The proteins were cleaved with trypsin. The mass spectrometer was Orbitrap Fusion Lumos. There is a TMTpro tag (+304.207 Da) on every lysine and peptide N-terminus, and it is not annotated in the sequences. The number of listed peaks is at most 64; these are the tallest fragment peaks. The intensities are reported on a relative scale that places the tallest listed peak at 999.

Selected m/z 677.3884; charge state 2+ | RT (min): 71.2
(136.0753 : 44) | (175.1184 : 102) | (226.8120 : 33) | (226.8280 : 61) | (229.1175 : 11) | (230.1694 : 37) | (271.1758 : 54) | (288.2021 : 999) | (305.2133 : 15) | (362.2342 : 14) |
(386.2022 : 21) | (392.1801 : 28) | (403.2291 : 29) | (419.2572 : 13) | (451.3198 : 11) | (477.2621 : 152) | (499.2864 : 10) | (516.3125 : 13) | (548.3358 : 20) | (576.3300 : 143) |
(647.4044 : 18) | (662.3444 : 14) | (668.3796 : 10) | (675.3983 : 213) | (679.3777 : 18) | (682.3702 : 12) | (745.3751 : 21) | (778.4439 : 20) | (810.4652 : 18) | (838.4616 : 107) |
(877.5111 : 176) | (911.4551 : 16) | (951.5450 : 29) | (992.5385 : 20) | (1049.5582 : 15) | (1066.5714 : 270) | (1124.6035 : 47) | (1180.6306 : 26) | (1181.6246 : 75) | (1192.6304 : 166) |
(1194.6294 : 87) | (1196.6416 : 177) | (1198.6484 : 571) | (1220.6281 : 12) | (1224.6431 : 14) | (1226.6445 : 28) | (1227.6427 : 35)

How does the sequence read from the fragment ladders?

Neutral precursor mass: 1352.762 Da, from m/z 677.3884 at charge 2+.

y ions read from the C-terminal end; the starting point is water plus a proton (19.018):
y1 175.1184: +156.1006 = R
y2 288.2021: +113.0837 = L/I
y3 403.2291: +115.0270 = D
y4 516.3125: +113.0834 = L/I
y5 679.3777: +163.0652 = Y
y6 778.4439: +99.0662 = V
y7 877.5111: +99.0672 = V
y8 992.5385: +115.0274 = D
Interval from the last y ion to the full peptide (MH+): 361.23 = G with the terminal +304.21

With a proton (1.007) as the starting point, the b ladder from the N-terminus reads:
b1 362.2342: +361.2269 = G with the terminal +304.21
b2 477.2621: +115.0279 = D
b3 576.3300: +99.0679 = V
b4 675.3983: +99.0683 = V
b5 838.4616: +163.0633 = Y
b6 951.5450: +113.0834 = L/I
b7 1066.5714: +115.0264 = D
Spacing between the final b ion and MH+ minus water: 269.19 = possibly L/I + R

Assigned peptide GDVVYLDLR, theoretical mass 1352.762 Da. Telling L from I takes more than these masses.

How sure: 99%
Peak identities: 175.1184 -> y1, 288.2021 -> y2, 403.2291 -> y3, 516.3125 -> y4, 679.3777 -> y5, 778.4439 -> y6, 877.5111 -> y7, 992.5385 -> y8, 362.2342 -> b1, 477.2621 -> b2, 576.3300 -> b3, 675.3983 -> b4, 838.4616 -> b5, 951.5450 -> b6, 1066.5714 -> b7, 271.1758 -> y2-NH3, 386.2022 -> y3-NH3, 499.2864 -> y4-NH3, 662.3444 -> y5-NH3, 548.3358 -> a3, 647.4044 -> a4, 810.4652 -> a5, 668.3796 -> precursor-H2O(2+), 229.1175 -> int LD, 392.1801 -> int YLD, 136.0753 -> Imm-Y, 305.2133 -> whole tag